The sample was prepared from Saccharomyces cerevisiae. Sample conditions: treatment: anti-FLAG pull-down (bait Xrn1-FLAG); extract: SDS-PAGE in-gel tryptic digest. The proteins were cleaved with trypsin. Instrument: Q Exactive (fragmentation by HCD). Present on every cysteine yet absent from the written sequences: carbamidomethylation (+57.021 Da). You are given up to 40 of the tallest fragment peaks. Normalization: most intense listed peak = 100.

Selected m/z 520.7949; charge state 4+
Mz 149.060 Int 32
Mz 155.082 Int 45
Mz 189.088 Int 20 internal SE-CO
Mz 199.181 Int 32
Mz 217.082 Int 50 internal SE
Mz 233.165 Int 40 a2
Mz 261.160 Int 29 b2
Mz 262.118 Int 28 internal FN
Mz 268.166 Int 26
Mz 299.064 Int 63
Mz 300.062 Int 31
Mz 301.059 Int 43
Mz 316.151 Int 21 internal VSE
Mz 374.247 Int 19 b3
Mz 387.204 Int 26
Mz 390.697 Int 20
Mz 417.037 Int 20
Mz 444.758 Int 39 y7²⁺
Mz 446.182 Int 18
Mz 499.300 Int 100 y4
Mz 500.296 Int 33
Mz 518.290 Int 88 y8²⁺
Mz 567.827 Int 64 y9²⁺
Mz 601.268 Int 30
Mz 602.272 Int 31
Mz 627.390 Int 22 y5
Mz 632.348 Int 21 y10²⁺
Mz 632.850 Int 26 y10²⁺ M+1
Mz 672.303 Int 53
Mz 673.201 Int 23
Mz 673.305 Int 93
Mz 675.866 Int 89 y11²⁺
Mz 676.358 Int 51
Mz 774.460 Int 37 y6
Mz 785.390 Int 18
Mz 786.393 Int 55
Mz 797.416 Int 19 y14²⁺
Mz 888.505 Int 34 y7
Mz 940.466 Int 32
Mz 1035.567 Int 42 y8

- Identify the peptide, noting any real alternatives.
  IFLISGVSEVFNFKPQVR [0.99]

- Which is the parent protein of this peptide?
  m7GpppN-mRNA hydrolase (DCP2, P53550), residues 179 to 196.

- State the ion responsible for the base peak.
  For m/z 499.300, the assignment is y4: the last 4 residues (PQVR), charge 1+.

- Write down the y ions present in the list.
  y4, y5, y6, y7, y8, y9, y10, y11 and y14.

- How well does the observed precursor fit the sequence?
  Calc. m/z 520.7952, error -0.6 ppm.